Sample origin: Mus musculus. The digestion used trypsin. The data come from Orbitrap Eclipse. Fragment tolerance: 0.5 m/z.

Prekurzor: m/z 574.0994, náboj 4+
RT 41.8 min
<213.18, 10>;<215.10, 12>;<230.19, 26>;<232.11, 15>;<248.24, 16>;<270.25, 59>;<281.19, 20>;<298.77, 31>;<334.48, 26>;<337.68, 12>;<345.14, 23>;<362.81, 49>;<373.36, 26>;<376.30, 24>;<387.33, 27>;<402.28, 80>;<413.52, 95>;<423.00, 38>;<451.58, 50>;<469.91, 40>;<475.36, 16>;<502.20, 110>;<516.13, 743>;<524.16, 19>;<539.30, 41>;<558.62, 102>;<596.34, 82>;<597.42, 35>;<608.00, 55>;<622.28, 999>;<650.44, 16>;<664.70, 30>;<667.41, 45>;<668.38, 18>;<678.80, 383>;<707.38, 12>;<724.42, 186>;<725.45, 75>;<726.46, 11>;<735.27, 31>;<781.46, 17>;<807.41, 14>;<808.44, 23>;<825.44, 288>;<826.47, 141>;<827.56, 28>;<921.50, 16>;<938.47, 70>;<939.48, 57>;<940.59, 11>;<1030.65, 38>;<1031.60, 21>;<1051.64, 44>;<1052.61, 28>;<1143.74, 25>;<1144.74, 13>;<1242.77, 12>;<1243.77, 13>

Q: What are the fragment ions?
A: y4 = 402.28 | y5 = 539.30 | y6 = 596.34 | y6^2 = 298.77 | y7 = 667.41 | y8 = 724.42 | y8^2 = 362.81 | y9 = 825.44 | y9^2 = 413.52 | y10 = 938.47 | y10^2 = 469.91 | y11 = 1051.64 | b3^2 = 387.33 | b4^2 = 423.00 | b6 = 1030.65 | b6^2 = 516.13 | b7 = 1143.74 | b8 = 1242.77 | b8^2 = 622.28 | b9^2 = 678.80 | b10^2 = 735.27 | y9-NH3 = 808.44 | y6 13C = 597.42 | y7 13C = 668.38 | y9 13C = 826.47 | y11 13C = 1052.61 | b7 13C = 1144.74

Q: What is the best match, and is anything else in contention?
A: [TMT6plex]-K[TMT6plex]SVAGEIVLITGAGHGIGR
Probability: 99%
Alternatives: none close

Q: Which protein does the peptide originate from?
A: Estradiol 17-beta-dehydrogenase 11 (Hsd17b11, Q9EQ06), residues 32 to 50.

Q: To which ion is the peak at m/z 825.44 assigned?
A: What appears at m/z 825.44 is y9, namely the last 9 residues (TGAGHGIGR), charge 1+.

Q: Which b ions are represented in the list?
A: b3, b4, b6, b7, b8, b9 and b10.